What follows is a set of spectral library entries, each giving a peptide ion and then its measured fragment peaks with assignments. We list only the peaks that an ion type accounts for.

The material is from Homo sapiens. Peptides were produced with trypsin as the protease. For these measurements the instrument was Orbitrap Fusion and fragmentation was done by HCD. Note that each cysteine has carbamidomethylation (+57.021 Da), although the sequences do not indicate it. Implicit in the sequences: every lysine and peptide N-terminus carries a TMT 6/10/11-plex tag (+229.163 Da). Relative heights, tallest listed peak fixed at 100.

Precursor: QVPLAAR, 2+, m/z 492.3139
809.512(25) b6
738.473(56) b5
710.477(10) a5
667.435(57) b4
639.439(10) a4
626.399(39) y6
527.330(62) y5
510.304(16) y5-NH3
483.803(11) precursor-NH3 2+
457.297(100) b2
429.302(14) a2
358.229(66) b1
330.234(16) a1
300.167(14) y3-NH3
230.170(57) intact tag
229.129(18) y2-NH3
175.119(93) y1
158.092(21) y1-NH3
112.087(9) R-NH3 immonium
ID confidence: confident, 99%

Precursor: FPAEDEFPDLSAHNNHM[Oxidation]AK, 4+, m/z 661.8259
1065.509(21) b7
1037.514(13) a7
918.441(100) b6
895.493(7) y6-CH4SO
890.447(19) a6
790.398(73) y12 2+
789.398(63) b5
781.887(10) y12-NH3 2+
758.397(47) y12-CH4SO 2+
742.370(15) y11 2+ isotope
741.868(11) y11 2+
709.872(13) y11-CH4SO 2+
684.857(14) y10 2+ isotope
684.357(11) y10 2+
674.371(29) b4
652.358(15) y10-CH4SO 2+
627.814(14) y9 2+
595.815(13) y9-CH4SO 2+
548.778(9) y7 2+
545.328(25) b3
530.351(12) y3-CH4SO
527.267(13) y12 3+
516.779(8) y7-CH4SO 2+
447.312(18) y2
377.238(26) b1
376.276(19) y1
245.077(15) int. ED
230.170(27) intact tag
213.087(20) int. PD
120.081(78) F immonium
110.071(13) H immonium
102.055(16) E immonium
ID confidence: confident, 99%

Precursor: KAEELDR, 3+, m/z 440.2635
732.353(16) y6
572.836(75) b6 2+
532.273(11) y4
515.321(18) b5 2+
458.779(45) b4 2+
403.230(10) y3
394.257(16) b3 2+
230.170(29) intact tag
175.119(100) y1
158.092(11) y1-NH3
112.087(8) R-NH3 immonium
ID confidence: confident, 99%

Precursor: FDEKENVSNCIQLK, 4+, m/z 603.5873
841.417(50) b10 2+
761.401(54) b9 2+
752.394(9) b9-H2O 2+
730.503(13) y4
704.381(37) b8 2+
695.374(17) b8-H2O 2+
660.864(56) b7 2+
617.418(100) y3
611.329(66) b6 2+
600.393(32) y3-NH3
599.408(8) y3-H2O
554.308(21) b5 2+
489.786(15) b4 2+
489.360(74) y2
376.275(85) y1
230.170(23) intact tag
133.043(13) C(cam) immonium
ID confidence: confident, 99%